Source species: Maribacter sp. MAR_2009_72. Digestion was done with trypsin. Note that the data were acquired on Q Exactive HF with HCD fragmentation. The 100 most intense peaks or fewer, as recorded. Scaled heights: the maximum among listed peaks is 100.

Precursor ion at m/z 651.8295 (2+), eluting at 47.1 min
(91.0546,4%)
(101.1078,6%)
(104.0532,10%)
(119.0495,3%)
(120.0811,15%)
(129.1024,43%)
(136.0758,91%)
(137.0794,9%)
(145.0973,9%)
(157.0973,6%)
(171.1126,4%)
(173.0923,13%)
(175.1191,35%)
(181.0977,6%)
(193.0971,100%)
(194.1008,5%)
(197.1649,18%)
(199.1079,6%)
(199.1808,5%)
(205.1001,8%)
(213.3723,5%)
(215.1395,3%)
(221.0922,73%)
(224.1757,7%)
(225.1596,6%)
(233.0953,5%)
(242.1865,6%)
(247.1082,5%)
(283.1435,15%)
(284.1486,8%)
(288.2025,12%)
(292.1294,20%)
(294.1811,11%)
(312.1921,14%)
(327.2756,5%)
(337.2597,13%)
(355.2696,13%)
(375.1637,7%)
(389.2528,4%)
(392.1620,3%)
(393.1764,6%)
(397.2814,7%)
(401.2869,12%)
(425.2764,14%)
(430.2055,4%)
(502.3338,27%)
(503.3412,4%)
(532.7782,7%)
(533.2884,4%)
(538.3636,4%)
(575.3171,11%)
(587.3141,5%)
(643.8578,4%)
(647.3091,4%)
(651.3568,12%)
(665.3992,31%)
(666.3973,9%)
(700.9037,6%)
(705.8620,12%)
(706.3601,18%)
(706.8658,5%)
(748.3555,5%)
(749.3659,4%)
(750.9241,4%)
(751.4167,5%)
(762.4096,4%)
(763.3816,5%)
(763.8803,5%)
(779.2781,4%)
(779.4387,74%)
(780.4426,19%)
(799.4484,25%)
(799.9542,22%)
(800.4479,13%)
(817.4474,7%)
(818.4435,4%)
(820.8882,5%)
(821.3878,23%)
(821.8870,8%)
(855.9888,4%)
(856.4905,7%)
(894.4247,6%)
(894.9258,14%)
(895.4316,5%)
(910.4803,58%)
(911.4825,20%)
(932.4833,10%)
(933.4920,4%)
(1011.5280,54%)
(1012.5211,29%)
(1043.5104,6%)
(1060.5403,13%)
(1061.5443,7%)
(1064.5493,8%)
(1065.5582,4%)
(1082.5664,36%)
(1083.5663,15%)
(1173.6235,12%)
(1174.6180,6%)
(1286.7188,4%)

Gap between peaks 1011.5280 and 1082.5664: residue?
The separation is 71.0384, consistent with alanine (A) at residue mass 71.0371.

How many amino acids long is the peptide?
Its length is 11 residues.

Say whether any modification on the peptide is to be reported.
No modification to report.

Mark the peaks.
- a(2), 193.10
- imm(Y), 136.08
- y(6), 779.44
- b(2), 221.09
- y(7), 910.48
- y(8), 1011.53
- y(9), 1082.57
- y(1), 175.12
- y(5), 665.40
- y(4), 502.33
- y(7) isotope, 911.48
- b(3), 292.13
- y(6) isotope, 780.44
- y(9) isotope, 1083.57
- int. AT, 173.09
- y(3), 401.29
- y(2), 288.20
- imm(M), 104.05
- int. AT-CO, 145.10
- imm(Y) isotope, 137.08
- y(5) isotope, 666.40
- y(9)-H2O, 1064.55
- int. TM-CO, 205.10
- y(9)-H2O(2+), 532.78
- b(4)-H2O, 375.16
- b(4), 393.18
- a(2) isotope, 194.10
- int. TM, 233.10
- y(9)-H2O isotope, 1065.56
- y(6)-NH3, 762.41
- y(4) isotope, 503.34
- int. TI, 215.14

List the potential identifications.
GYATMNYTIIR - high